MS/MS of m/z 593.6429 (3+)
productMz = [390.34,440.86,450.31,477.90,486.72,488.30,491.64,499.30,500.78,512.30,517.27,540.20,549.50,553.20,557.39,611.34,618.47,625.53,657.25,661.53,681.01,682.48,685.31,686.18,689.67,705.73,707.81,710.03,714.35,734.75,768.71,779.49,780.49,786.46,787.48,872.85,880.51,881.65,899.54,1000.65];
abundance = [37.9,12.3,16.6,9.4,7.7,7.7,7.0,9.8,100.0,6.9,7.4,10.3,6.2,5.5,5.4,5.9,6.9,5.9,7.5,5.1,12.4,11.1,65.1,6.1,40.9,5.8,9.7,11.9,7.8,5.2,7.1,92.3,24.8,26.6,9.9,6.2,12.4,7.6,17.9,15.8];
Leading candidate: EDVLSLLETFQLDTR, very likely, 85%
PTMs: none; Error: -1.6 ppm; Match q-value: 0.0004; Precursor neutral mass: 1777.907 Da
Annotation: 779.49 [y6], 390.34 [y6++], 880.51 [y7], 440.86 [y7++], 618.47 [y10++], 657.25 [b6], 899.54 [b8], 450.31 [b8++], 1000.65 [b9], 500.78 [b9++], 780.49 [y6 isotope], 881.65 [y7 isotope]

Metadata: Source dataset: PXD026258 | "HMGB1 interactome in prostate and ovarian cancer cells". The specimen is from Homo sapiens. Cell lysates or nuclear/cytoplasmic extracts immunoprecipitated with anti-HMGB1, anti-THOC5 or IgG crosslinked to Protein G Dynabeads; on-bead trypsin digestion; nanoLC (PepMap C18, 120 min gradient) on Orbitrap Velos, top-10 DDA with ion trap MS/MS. Sample details: material: cancer cells. Proteins were digested with trypsin. Acquisition: CID on LTQ Orbitrap Velos. Expect fragment mass errors of up to 0.5 m/z.